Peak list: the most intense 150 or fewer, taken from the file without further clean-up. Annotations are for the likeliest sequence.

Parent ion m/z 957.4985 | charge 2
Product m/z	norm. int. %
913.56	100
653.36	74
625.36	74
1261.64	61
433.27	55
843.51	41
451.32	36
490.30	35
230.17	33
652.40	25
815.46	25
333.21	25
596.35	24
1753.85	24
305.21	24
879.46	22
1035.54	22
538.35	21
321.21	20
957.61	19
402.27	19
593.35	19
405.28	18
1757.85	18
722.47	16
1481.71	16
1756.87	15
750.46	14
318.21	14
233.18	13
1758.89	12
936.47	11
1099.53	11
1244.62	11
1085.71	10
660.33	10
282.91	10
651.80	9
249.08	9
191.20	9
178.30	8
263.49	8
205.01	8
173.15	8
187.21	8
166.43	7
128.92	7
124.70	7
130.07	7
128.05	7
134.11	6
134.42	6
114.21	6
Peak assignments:
  653.36 b3
  625.36 a3
  1261.64 y8
  433.27 b1
  451.32 y1
  490.30 b2
  652.40 y3
  815.46 y4
  305.21 cleaved tag
  879.46 b5
  1035.54 y6
  538.35 y2
  405.28 a1
  1481.71 y10
  936.47 b6
  1099.53 b7
  1244.62 y8-NH3
Best match: [+304.2071]-QGYPEGYYNSK[+304.2071]
Probability: 0.99
Calculated monoisotopic mass: 1912.9816 Da; Mass error: +0.4 ppm; Explained intensity: 48%; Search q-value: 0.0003; Source protein: Protein transport protein Sec16A (Sec16a, E9QAT4); Position in protein: 1252-1262; Observed mass: 1912.982 Da; Residues the ladder does not order: P4-E5

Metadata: The sample derives from Mus musculus. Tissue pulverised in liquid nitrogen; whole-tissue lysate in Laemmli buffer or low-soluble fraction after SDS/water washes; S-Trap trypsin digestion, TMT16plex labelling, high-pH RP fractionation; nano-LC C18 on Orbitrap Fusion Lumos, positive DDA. Cleaved with trypsin. The instrument used was Orbitrap Fusion Lumos.